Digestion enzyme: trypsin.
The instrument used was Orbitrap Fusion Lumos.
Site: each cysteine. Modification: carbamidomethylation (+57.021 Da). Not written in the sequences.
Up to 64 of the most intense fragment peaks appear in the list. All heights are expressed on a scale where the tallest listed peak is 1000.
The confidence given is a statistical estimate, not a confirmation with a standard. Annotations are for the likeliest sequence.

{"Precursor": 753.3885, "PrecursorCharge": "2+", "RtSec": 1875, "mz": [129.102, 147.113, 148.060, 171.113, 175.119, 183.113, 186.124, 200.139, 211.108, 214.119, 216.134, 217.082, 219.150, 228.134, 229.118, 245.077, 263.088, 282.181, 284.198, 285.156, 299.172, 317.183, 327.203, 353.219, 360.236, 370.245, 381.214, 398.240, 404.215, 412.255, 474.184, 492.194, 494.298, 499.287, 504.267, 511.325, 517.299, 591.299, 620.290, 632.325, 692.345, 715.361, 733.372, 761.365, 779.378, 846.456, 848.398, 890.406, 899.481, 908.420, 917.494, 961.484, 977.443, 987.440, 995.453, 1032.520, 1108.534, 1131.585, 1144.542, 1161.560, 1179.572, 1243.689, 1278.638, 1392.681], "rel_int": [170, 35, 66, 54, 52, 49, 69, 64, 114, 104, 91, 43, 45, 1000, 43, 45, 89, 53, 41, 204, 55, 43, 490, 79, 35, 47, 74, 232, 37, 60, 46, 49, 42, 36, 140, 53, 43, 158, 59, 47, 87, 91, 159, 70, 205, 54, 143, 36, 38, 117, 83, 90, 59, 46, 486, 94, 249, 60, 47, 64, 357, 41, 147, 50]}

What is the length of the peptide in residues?
14 residues long.

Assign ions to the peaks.
y1 at 148.060, y2 at 263.088, y4 at 504.267, y5 at 591.299, y6 at 692.345, y7 at 779.378, y8 at 908.420, y9 at 995.453, y10 at 1108.534, y11 at 1179.572, y12 at 1278.638, y13 at 1392.681, b2 at 228.134, b3 at 327.203, b4 at 398.240, b5 at 511.325, b12 at 1243.689, y2-H2O at 245.077, y7-H2O at 761.365, y8-H2O at 890.406, y9-H2O at 977.443, y11-H2O at 1161.560, b2-NH3 at 211.108, b4-NH3 at 381.214, b5-NH3 at 494.298, a2 at 200.139, a4 at 370.245, internal VA at 171.113, internal NV-CO at 186.124, internal NV at 214.119, internal SK at 216.134, internal SE at 217.082, internal LD at 229.118, internal VAL at 284.198, internal NVA at 285.156, internal TSK-H2O at 299.172, internal TSK at 317.183, internal STSK at 404.215

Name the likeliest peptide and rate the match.
* INVALSESTSKLDE (very strong, 99%)

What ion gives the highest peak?
The identity of the m/z 228.134 peak is b2: the first 2 residues (IN), charge 1+.

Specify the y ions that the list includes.
y1, y2, y4, y5, y6, y7, y8, y9, y10, y11, y12 and y13.